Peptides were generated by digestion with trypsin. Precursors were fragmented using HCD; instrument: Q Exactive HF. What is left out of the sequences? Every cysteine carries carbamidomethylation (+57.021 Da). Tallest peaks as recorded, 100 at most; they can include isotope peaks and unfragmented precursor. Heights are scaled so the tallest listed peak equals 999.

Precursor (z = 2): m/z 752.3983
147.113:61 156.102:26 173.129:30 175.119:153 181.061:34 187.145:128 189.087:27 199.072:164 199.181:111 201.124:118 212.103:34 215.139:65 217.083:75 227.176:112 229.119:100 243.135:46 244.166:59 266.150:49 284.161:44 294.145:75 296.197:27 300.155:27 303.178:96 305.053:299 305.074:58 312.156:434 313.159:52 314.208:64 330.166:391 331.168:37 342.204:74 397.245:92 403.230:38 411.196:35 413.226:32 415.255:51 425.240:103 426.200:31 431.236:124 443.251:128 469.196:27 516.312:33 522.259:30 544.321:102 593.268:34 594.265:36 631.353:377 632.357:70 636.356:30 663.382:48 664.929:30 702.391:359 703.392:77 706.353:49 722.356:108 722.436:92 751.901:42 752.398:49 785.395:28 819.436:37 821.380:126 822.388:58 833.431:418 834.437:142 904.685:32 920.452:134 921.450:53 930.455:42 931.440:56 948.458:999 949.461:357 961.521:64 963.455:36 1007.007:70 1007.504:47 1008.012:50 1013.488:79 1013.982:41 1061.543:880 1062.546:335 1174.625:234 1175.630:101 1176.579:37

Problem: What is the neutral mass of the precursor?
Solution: 1502.782 Da, where the mass equals 2 times (m/z − 1.00728).

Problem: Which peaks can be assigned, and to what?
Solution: {"175.12": "y1 +R", "303.18": "y2 +Q", "431.24": "y3 +Q", "544.32": "y4 +L", "631.35": "y5 +S", "702.39": "y6 +A", "833.43": "y7 +M", "948.46": "y8 +D", "1061.54": "y9 +L", "1174.63": "y10 +L", "217.08": "b2 +ES", "330.17": "b3 +L", "443.25": "b4 +L", "413.23": "y3-18", "930.46": "y8-18", "199.07": "b2-18", "312.16": "b3-18", "425.24": "b4-18", "189.09": "a2", "415.26": "a4", "752.40": "parent(2+)", "173.13": "internal SL-28", "199.18": "internal LL-28", "201.12": "internal SL", "227.18": "internal LL", "229.12": "internal LD", "296.20": "internal SLL-18", "314.21": "internal SLL", "342.20": "internal LLD", "313.16": "b3-18 iso1", "331.17": "b3 iso1", "632.36": "y5 iso1", "703.39": "y6 iso1", "834.44": "y7 iso1", "949.46": "y8 iso1", "1062.55": "y9 iso1", "1175.63": "y10 iso1"}

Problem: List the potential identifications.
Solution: ESLLLDMASLQQR
Probability correct: 0.99

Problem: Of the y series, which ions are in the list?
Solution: y1, y2, y3, y4, y5, y6, y7, y8, y9 and y10.

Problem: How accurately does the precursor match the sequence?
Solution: Calc. m/z 752.3954, error +3.8 ppm.

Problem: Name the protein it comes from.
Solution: Calsyntenin-3 (Clstn3, Q99JH7), residues 722 to 734.